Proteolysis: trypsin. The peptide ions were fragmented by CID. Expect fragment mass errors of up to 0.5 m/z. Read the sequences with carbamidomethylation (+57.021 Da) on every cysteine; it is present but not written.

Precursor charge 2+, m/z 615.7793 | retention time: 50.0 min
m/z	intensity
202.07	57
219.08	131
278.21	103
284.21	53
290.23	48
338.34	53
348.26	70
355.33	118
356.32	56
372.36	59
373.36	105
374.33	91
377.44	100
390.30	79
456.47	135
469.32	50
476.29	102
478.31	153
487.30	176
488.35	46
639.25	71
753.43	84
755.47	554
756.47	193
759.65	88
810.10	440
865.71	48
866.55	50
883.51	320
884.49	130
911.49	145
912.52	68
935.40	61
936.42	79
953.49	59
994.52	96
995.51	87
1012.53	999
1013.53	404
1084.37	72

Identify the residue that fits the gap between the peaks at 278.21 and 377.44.
Gap 99.23: valine (V), residue mass 99.07.

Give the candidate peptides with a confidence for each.
AM(ox)EQYNTVMK [confident, 99%]

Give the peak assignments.
202.07,b2-NH3
219.08,b2
278.21,y2
348.26,b3
377.44,y3
476.29,b4
478.31,y4
639.25,b5
753.43,b6
755.47,y6
756.47,y6 M+1
866.55,y7-NH3
883.51,y7
884.49,y7 M+1
935.40,b8-H2O
936.42,b8-NH3
953.49,b8
994.52,y8-H2O
1012.53,y8
1013.53,y8 M+1
1084.37,b9

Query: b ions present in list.
b2, b3, b4, b5, b6, b8 and b9.

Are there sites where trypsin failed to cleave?
No, none.

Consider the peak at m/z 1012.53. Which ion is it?
The ion y8 gives the peak at m/z 1012.53; it corresponds to the last 8 residues (EQYNTVMK), charge 1+.

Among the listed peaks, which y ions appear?
y2, y3, y4, y6, y7 and y8.